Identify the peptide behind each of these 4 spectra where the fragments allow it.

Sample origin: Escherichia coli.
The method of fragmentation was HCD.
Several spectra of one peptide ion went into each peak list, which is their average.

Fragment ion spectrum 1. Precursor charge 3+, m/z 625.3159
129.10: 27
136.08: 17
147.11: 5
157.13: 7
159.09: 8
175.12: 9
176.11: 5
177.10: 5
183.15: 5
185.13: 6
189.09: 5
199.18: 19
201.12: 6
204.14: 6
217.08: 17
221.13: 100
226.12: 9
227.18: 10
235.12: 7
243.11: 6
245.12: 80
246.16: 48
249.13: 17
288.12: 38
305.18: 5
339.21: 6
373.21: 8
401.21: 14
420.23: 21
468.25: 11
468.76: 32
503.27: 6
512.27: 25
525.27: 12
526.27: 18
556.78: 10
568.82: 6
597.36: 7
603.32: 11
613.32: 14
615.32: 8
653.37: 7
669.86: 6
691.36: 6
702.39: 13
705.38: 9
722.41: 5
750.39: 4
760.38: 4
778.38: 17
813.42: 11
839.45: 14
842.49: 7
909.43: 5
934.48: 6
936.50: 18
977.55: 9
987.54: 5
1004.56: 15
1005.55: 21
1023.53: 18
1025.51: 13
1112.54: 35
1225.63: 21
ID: TFSEAIISGEWKGYTGK, 0.99
Share of listed intensity explained: 45% | Order not fixed by the main ion series: T1-F2, S3-E4, G9-E10
Annotated peaks: 129.10 (y1-H2O) | 136.08 (immonium Y) | 147.11 (y1) | 159.09 (immonium W) | 204.14 (y2) | 221.13 (a2) | 249.13 (b2) | 288.12 (int SEA) | 305.18 (y3) | 401.21 (int SEAI) | 420.23 (y7²⁺) | 468.25 (y4) | 525.27 (y5) | 556.78 (y10²⁺) | 613.32 (y11²⁺) | 653.37 (y6) | 669.86 (y12²⁺) | 705.38 (y13²⁺) | 813.42 (y15²⁺) | 839.45 (y7) | 1025.51 (y9) | 1112.54 (y10) | 1225.63 (y11)

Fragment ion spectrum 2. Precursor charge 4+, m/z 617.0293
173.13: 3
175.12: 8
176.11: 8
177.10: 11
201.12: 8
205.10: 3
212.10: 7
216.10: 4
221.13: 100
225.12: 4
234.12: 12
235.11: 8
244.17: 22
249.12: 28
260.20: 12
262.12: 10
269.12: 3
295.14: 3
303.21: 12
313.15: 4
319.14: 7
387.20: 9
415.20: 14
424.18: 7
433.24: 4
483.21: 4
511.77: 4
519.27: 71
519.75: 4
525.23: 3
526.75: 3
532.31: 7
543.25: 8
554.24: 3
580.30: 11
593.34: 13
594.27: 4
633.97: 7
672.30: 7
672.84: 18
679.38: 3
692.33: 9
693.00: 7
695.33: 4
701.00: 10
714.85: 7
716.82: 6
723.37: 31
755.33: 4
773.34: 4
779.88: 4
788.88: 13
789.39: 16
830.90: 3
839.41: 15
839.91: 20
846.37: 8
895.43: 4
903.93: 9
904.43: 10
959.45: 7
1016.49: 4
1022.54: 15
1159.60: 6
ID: TFTT[Phospho]QETMTNAHSARDWFLK, 0.50; else TFT[Phospho]TQETMTNAHSARDWFLK, 0.45
Positional isomers that this scan does not fully resolve.
Annotated peaks (top candidate): 216.10 (int TN) | 221.13 (a2) | 249.12 (b2) | 260.20 (y2) | 387.20 (y9³⁺) | 511.77 (y8²⁺) | 580.30 (y9²⁺) | 593.34 (y4) | 672.84 (y11²⁺) | 714.85 (y12-NH3²⁺) | 723.37 (y12²⁺) | 779.88 (y13-H2O²⁺) | 788.88 (y13²⁺) | 789.39 (y13²⁺+i) | 830.90 (y14-NH3²⁺) | 839.41 (y14²⁺) | 839.91 (y14²⁺+i) | 895.43 (y15-NH3²⁺) | 903.93 (y15²⁺) | 904.43 (y15²⁺+i) | 959.45 (y16-NH3²⁺) | 1022.54 (y8) | 1159.60 (y9)

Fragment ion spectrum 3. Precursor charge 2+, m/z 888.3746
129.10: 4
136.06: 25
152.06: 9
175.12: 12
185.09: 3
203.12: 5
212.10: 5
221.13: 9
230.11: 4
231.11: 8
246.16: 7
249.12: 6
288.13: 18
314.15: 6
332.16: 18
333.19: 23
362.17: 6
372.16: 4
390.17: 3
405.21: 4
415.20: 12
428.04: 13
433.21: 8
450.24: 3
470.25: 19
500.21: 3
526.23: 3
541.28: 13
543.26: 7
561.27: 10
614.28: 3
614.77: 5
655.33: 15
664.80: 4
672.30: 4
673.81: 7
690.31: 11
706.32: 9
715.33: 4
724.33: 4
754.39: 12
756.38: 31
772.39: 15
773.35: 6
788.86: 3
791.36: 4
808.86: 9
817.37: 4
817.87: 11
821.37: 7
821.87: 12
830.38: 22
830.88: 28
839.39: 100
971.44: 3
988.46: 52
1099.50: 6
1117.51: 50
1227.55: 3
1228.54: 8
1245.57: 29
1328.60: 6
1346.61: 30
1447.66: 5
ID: TFT[Phospho]TQETMTNAHSAR, 0.55; else T[Phospho]FTTQETMTNAHSAR, 0.40; else TFTT[Phospho]QETMTNAHSAR, 0.05
Positional isomers that this scan does not fully resolve.
Annotated peaks (top candidate): 175.12 (y1) | 212.10 (int TQ-H2O) | 221.13 (a2) | 230.11 (int TQ) | 231.11 (b2-H2O) | 246.16 (y2) | 249.12 (b2) | 332.16 (b3-H3PO4) | 333.19 (y3) | 433.21 (b4-H3PO4) | 470.25 (y4) | 541.28 (y5) | 561.27 (b5-H3PO4) | 614.28 (y11-H2O²⁺) | 614.77 (y11-NH3²⁺) | 655.33 (y6) | 664.80 (y12-H2O²⁺) | 673.81 (y12²⁺) | 690.31 (b6-H3PO4) | 715.33 (y13-H3PO4²⁺) | 756.38 (y7) | 788.86 (y14-H3PO4²⁺) | 791.36 (b7-H3PO4) | 839.39 (precursor-H3PO4²⁺) | 971.44 (y9-NH3) | 988.46 (y9) | 1099.50 (y10-H2O) | 1117.51 (y10) | 1227.55 (y11-H2O) | 1228.54 (y11-NH3) | 1245.57 (y11) | 1328.60 (y12-H2O) | 1346.61 (y12)

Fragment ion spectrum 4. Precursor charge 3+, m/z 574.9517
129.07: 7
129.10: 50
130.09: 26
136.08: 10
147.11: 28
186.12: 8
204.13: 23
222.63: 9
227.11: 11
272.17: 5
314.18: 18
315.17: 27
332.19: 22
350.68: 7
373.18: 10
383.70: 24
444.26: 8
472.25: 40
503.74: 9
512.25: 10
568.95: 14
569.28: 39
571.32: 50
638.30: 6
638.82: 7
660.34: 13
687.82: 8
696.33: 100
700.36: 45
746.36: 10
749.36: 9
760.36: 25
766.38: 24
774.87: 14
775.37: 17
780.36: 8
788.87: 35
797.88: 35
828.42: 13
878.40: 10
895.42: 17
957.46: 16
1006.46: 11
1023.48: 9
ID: SREVVEQEYRDQGK, 0.99
Share of listed intensity explained: 87% | Order not fixed by the main ion series: S1-E3, Y9-R10
Annotated peaks: 129.10 (y1-H2O) | 130.09 (y1-NH3) | 136.08 (immonium Y) | 147.11 (y1) | 186.12 (y2-H2O) | 204.13 (y2) | 227.11 (b2-NH3) | 314.18 (y3-H2O) | 315.17 (y3-NH3) | 332.19 (y3) | 350.68 (b6²⁺) | 373.18 (b3) | 383.70 (y6²⁺) | 444.26 (a4) | 472.25 (b4) | 503.74 (y8-NH3²⁺) | 512.25 (y8²⁺) | 568.95 (precursor-H2O³⁺) | 569.28 (precursor-NH3³⁺) | 571.32 (b5) | 638.82 (b10²⁺) | 687.82 (b11-NH3²⁺) | 696.33 (b11²⁺) | 700.36 (b6) | 749.36 (y6-NH3) | 760.36 (b12²⁺) | 766.38 (y6) | 780.36 (b13-NH3²⁺) | 788.87 (b13²⁺) | 828.42 (b7) | 878.40 (y7-NH3) | 895.42 (y7) | 957.46 (b8) | 1006.46 (y8-NH3) | 1023.48 (y8)